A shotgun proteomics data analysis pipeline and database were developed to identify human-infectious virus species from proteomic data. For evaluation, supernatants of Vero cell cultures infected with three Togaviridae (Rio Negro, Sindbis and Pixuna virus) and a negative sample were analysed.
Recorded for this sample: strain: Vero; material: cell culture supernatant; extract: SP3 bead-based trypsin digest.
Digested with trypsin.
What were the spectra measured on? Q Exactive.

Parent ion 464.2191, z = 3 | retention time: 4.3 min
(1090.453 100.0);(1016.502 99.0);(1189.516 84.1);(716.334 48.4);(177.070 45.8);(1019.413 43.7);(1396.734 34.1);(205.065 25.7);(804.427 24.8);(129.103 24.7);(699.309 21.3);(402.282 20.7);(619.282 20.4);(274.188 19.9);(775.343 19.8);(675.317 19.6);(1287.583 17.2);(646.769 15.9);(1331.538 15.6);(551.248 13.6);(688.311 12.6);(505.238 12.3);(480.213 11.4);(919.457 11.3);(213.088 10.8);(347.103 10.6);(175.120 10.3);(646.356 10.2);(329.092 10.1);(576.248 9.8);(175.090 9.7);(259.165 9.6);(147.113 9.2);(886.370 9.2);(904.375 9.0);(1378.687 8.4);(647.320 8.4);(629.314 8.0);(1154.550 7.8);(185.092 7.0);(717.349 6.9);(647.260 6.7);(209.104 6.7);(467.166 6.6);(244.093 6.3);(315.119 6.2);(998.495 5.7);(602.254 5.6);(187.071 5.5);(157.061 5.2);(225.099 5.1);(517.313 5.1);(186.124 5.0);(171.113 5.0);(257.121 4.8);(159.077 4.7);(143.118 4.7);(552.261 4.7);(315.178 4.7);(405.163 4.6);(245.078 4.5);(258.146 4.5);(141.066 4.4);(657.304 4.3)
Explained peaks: 141.066: b2-H2O; 159.077: b2; 175.120: y1; 505.238: y4; 576.248: b6; 602.254: y5-NH3; 619.282: y5; 647.320: a7; 657.304: b7-H2O; 675.317: b7; 699.309: y6-NH3; 716.334: y6
Interpretation: GTGKECVPNSNER [0.99]
Chemical formula: C54H91N19O22S | Error: +3.4 ppm | Neutral mass: 1389.635 Da